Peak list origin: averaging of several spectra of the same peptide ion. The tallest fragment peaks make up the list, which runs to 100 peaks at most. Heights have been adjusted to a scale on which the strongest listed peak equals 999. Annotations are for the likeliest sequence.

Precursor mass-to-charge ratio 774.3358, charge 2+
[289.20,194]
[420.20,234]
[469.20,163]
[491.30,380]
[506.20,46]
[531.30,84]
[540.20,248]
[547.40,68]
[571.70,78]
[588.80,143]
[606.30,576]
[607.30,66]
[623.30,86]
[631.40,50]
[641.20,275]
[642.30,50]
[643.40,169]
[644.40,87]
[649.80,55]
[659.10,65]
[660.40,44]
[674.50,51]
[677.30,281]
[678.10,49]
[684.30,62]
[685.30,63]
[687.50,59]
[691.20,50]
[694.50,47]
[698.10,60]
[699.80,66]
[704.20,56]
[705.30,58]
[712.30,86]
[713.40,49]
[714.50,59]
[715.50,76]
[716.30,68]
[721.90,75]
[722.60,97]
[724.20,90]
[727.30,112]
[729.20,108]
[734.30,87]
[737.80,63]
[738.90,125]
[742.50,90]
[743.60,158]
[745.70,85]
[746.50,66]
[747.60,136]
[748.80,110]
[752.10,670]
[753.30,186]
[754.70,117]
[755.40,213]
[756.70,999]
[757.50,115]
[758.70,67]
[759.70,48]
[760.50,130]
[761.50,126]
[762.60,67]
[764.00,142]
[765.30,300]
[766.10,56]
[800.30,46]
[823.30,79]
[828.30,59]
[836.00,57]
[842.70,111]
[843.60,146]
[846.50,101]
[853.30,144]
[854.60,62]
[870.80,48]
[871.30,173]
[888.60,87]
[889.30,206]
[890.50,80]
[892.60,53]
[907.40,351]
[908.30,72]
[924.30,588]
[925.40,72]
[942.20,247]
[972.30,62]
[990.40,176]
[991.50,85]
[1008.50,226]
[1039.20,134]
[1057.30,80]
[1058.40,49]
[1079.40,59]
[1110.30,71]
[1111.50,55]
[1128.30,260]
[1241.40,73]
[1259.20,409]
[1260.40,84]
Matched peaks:
* 289.20 = y2
* 420.20 = y3
* 491.30 = y4
* 606.30 = y5
* 677.30 = y6
* 907.40 = y8
* 1008.50 = y9
* 1079.40 = y10
* 469.20 = b4
* 540.20 = b5
* 641.20 = b6
* 871.30 = b8
* 1057.30 = b10
* 1128.30 = b11
* 889.30 = y8-H2O
* 990.40 = y9-H2O
* 623.30 = b6-H2O
* 853.30 = b8-H2O
* 924.30 = b9-H2O
* 1241.40 = b12-H2O
* 765.30 = prec-H2O²⁺
* 607.30 = y5+i
* 642.30 = b6+i
* 908.30 = y8+i
* 925.40 = b9-H2O+i
* 991.50 = y9-H2O+i
* 1058.40 = b10+i
Possible identities:
1) E[Glu->pyro-Glu]LEDATETADAMNR | secure
Formula: C61H98N18O27S
Calculated mass: 1546.6570 Da
Cleavages seen: 8 of 13
Taxon: Rattus norvegicus
Order not fixed by the main ion series: E1-D4, E7-T8, N13-R14

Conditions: The sample comes from Rattus norvegicus. Fragmentation by CID. Expect fragment mass errors of up to 0.5 m/z.